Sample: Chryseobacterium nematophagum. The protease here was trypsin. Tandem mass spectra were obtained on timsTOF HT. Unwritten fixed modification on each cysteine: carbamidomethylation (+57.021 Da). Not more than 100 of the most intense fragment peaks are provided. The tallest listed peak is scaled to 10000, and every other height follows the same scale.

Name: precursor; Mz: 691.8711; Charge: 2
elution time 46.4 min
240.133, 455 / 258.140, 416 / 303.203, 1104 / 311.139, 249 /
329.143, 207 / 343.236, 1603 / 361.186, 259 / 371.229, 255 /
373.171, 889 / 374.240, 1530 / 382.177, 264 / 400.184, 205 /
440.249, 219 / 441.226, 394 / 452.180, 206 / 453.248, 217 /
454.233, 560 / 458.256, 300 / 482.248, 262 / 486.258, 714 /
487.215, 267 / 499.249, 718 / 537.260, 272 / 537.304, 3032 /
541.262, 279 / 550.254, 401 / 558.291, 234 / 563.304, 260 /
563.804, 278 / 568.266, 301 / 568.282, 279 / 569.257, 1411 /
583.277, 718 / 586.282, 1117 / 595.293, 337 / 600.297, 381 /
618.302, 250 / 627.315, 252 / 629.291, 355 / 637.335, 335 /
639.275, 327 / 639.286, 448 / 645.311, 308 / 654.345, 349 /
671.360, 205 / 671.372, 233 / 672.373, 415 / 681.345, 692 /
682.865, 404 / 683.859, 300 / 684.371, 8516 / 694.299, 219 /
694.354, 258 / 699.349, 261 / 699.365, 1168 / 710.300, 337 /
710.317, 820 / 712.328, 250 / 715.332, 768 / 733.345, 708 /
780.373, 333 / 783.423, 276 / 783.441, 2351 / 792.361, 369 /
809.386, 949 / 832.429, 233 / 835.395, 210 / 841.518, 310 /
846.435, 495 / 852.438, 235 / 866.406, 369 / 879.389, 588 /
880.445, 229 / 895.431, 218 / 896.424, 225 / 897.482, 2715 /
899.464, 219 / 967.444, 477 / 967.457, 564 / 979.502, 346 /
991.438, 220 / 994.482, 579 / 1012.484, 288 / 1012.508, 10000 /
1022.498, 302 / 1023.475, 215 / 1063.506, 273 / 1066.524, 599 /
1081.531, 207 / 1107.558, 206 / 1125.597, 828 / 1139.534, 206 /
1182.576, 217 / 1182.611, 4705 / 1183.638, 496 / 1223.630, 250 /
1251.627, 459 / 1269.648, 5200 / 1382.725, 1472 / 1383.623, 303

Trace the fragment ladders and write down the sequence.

Precursor at m/z 691.8711 and 2+, hence neutral mass 1381.728 Da.

From the C-terminus, the y series, with water plus one proton (19.018) as its origin:
y(n) 303.203: +284.185 = a gap that may be K + R (this step gives no order)
y(n) 374.240: +71.037 = A
y(n) 537.304: +163.064 = Y
y(n) 684.371: +147.067 = F
y(n) 783.441: +99.070 = V
y(n) 897.482: +114.041 = N
y(n) 1012.508: +115.026 = D
y(n) 1125.597: +113.089 = L/I
y(n) 1182.611: +57.014 = G
y(n) 1269.648: +87.037 = S
What remains between the final y ion and the whole peptide (MH+)? 113.09 = L/I

The b series is read from the N-terminus and starts from a proton (1.007):
b(n) 371.229: +370.222 = a gap (residues unknown)
b(n) 486.258: +115.029 = D
b(n) 600.297: +114.039 = N
b(n) 699.365: +99.068 = V
b(n) 846.435: +147.070 = F

Partial sequence: LSGLDNVFYA[284.185]. Read L as L or I.

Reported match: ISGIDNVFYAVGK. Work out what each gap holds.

284.185 Da is VGK, whose residues add up to 284.185.
Total: 1381.724 Da calculated, 1381.728 Da from the precursor.

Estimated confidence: 99%
What each peak is:
y9: 1012.508
y6: 684.371
y12: 1269.648
y11: 1182.611
y5: 537.304
y8: 897.482
y7: 783.441
a4: 343.236
y4: 374.240
p: 1382.725
b7: 699.365
y3: 303.203
int SGID: 373.171
y10: 1125.597
b6-NH3: 583.277
b5: 486.258
b8: 846.435
y12-H2O: 1251.627
b3-H2O: 240.133
p-H2O^2: 682.865
b6: 600.297
y10^2 13C: 563.804
b10-NH3: 1063.506
int FYA: 382.177
y10^2: 563.304
int NVF: 361.186
b4: 371.229
int FY: 311.139
a7: 671.372
y8-NH3: 880.445
int DNV: 329.143
int GIDN: 400.184